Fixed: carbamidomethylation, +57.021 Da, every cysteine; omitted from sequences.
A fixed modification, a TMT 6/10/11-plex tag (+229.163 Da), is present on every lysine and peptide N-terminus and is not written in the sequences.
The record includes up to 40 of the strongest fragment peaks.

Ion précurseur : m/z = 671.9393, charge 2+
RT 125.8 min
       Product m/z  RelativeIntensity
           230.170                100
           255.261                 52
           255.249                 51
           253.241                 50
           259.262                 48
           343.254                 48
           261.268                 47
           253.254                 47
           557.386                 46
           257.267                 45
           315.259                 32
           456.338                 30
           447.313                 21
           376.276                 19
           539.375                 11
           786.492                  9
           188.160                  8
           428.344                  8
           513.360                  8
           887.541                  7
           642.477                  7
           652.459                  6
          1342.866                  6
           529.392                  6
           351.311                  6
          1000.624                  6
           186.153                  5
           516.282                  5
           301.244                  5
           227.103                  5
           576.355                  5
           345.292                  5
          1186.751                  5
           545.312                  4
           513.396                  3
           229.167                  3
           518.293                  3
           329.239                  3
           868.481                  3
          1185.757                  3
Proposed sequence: LITIPEAK
Assignment confidence: 99%
Not ruled out: none
Monoisotopic mass: 1341.8637 Da
Share of listed intensity explained: 46%
Bonds covered: 6 of 7
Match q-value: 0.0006
Protein's organism: Mytilus galloprovincialis
Measured neutral mass: 1341.864 Da
Order not fixed by the main ion series: I4-P5
Labelled peaks:
tag ion	230.170
b1	343.254
b3	557.386
a1	315.259
b2	456.338
y2	447.313
y1	376.276
b3-H2O	539.375
y5	786.492
a2	428.344
y6	887.541
b4-H2O	652.459
prec	1342.866
a3	529.392
y7	1000.624
y3	576.355

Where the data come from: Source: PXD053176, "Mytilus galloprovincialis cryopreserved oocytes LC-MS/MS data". The sample originates from Mytilus galloprovincialis. Recorded for this sample: material: oocytes; multiplexed conditions: seawater control, DMSO 1.5 M, ethylene glycol 1.5 M, each cryoprotectant with flash freezing or monitored slow freezing; fraction: 6. Proteins were proteolysed with trypsin. Spectra from LTQ Orbitrap Elite.